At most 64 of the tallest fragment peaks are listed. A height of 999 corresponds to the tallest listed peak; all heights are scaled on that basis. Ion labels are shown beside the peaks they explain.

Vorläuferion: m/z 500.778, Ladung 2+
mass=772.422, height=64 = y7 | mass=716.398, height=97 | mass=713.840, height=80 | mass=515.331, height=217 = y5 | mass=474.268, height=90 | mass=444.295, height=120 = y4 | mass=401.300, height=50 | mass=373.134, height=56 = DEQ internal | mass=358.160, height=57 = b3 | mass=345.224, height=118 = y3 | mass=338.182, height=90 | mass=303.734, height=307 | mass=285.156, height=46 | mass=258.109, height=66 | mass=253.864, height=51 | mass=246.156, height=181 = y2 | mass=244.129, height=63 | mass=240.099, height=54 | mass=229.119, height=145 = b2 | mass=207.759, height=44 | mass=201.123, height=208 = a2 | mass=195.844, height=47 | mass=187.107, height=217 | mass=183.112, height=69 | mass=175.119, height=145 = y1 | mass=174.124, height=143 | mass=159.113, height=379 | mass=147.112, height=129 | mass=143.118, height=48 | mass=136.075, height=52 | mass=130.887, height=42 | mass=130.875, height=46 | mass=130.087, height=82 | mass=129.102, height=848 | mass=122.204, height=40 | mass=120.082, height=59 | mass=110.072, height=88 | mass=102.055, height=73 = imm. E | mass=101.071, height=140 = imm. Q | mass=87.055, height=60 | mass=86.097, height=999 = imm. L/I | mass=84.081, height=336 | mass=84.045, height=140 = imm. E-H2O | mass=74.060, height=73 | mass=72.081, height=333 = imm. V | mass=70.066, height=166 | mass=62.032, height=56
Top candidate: IDEQAVVAR 90%
Elemental formula: C42H73N13O15
Theoretical neutral mass: 999.5349 Da
Share of listed intensity explained: 43%
Bonds covered: 7 of 8
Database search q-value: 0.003
Measured neutral mass: 999.541 Da
Termini: one end was not made by the enzyme
Residues whose order the peaks leave open: I1-D2

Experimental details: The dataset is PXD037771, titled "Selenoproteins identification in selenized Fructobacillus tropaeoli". Derived from Fructobacillus tropaeoli. Conditions of this sample: strain: CRL 2034; material: cell-free extract; medium: MRSf; time: 24 h growth; extract: size-exclusion chromatography selenium peak fraction, trypsin digest. Digestion of the proteins employed trypsin. Spectra from Q Exactive HF, fragmentation method HCD.